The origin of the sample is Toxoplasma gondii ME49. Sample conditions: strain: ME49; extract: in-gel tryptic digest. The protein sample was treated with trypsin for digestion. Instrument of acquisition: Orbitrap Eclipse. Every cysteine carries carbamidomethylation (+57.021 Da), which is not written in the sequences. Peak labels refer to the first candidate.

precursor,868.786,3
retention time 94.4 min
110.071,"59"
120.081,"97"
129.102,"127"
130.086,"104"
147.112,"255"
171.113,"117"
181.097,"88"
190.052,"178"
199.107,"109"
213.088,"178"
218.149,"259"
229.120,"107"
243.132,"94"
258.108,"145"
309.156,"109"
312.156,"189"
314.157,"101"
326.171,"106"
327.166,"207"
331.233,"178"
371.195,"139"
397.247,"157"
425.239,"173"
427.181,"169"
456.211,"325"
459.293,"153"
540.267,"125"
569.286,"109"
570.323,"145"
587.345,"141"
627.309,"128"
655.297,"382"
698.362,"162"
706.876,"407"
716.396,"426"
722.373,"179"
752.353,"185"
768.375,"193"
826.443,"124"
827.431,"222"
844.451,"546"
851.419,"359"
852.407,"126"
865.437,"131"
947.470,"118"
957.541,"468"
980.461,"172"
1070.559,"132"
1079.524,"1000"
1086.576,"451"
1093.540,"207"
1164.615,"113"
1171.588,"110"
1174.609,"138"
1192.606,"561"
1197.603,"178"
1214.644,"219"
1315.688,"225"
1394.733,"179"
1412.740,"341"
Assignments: y1+ 147.112 | y2+ 218.149 | y3+ 331.233 | y4+ 459.293 | y5+ 587.345 | y6+ 716.396 | y7+ 844.451 | y8+ 957.541 | y9+ 1086.576 | y10+ 1214.644 | y11+ 1315.688 | y12+ 1412.740 | y12++ 706.876 | b3+ 312.156 | b4+ 425.239 | b7+ 722.373 | b8+ 851.419 | b10+ 1079.524 | b11+ 1192.606 | y1-H2O+ 129.102 | y1-NH3+ 130.086 | y5-NH3+ 570.323 | y7-H2O+ 826.443 | y7-NH3+ 827.431 | y10-NH3+ 1197.603 | y12-H2O+ 1394.733 | y12-NH3++ 698.362 | b11-H2O+ 1174.609 | a4+ 397.247 | a11+ 1164.615 | int. PT-CO 171.113 | int. PT-H2O 181.097 | int. PT 199.107 | int. PD 213.088 | int. DL 229.120 | int. EL 243.132 | int. QE 258.108 | int. PTQ-H2O 309.156 | int. PDL 326.171 | int. PTQ 327.166 | int. QEL 371.195 | int. PEAE 427.181 | int. PTQE 456.211 | int. PEAEL 540.267 | int. PEAELD 655.297
Sequence: VPDLPEAELDLPTQELQEQQLAK
Confidence: secure, 99%
Also possible: none close
Modifications: none
Chemical formula: C114H186N28O41
Calculated monoisotopic mass: 2603.3330 Da
Cleavages seen: 17 of 22
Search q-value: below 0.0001
Organism: Toxoplasma gondii
Precursor neutral mass: 2603.336 Da
Stretches of unproven order: V1-D3, P5-A7, L9-D10